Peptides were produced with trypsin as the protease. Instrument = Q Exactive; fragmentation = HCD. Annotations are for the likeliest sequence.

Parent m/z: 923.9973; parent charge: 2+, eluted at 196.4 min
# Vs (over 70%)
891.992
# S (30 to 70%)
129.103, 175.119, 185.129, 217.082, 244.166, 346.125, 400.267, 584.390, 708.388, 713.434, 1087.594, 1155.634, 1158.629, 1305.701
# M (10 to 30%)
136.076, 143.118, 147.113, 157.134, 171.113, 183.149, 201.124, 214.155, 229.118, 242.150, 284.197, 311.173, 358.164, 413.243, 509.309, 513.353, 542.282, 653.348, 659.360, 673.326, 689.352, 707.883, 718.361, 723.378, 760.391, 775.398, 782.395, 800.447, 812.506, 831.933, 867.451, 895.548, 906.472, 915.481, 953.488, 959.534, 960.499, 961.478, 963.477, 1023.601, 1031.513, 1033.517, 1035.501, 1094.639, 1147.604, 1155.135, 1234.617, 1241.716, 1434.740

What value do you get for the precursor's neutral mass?
1845.980 Da, calculated as (m/z − 1.00728) × 2.

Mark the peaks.
129.103,y1-H2O
143.118,int. AV-CO
147.113,y1
157.134,a2
171.113,int. AV
185.129,b2
201.124,int. VE-CO
229.118,int. VE
244.166,y2
284.197,b3
358.164,int. VEE
400.267,y3
413.243,b4
513.353,y4
542.282,b5
584.390,y5
653.348,y11 2+
689.352,b6
713.434,y6
760.391,b7
782.395,y13 2+
812.506,y7
831.933,y14 2+
867.451,y15 2+
891.992,precursor-CH4SO 2+
915.481,precursor-NH3 2+
959.534,y8
1023.601,y9-CH4SO
1087.594,y9
1094.639,y10-CH4SO
1158.629,y10
1305.701,y11
1434.740,y12

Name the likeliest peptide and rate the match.
LAVEEFAQM(+15.99)VEALRPK - 90%

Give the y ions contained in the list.
y1, y2, y3, y4, y5, y6, y7, y8, y9, y10, y11, y12, y13, y14 and y15.